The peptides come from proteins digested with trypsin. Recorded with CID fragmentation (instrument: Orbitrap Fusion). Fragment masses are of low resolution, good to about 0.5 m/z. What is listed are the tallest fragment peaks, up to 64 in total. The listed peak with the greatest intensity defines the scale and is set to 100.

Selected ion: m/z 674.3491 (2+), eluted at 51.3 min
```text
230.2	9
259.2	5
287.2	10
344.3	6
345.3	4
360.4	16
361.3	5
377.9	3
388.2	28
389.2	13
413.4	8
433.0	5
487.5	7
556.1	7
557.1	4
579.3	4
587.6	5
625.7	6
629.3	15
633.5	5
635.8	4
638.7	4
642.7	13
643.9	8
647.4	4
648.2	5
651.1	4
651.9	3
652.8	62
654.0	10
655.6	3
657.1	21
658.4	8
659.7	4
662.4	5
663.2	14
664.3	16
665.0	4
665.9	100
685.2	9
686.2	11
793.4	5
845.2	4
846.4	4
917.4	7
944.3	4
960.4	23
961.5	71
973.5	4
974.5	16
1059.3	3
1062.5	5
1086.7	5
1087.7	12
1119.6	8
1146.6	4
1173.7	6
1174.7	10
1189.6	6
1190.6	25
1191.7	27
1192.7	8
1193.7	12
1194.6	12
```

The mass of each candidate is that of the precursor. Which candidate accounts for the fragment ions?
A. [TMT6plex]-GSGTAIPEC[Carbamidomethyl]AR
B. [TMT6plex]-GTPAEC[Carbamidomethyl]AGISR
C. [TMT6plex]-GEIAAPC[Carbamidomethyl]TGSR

B ([TMT6plex]-GTPAEC[Carbamidomethyl]AGISR). Ion types: b and y; matched: 5 for A, 10 for B and 3 for C.

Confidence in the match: very strong
Fragment matches: b2 at 388.2, y9 at 960.4, a2 at 360.4, y6 at 663.2, b1 at 287.2, b5 at 685.2, b4 at 556.1, b10 at 1173.7, a1 at 259.2, b9 at 1086.7, y8-NH3 at 846.4, b8 at 973.5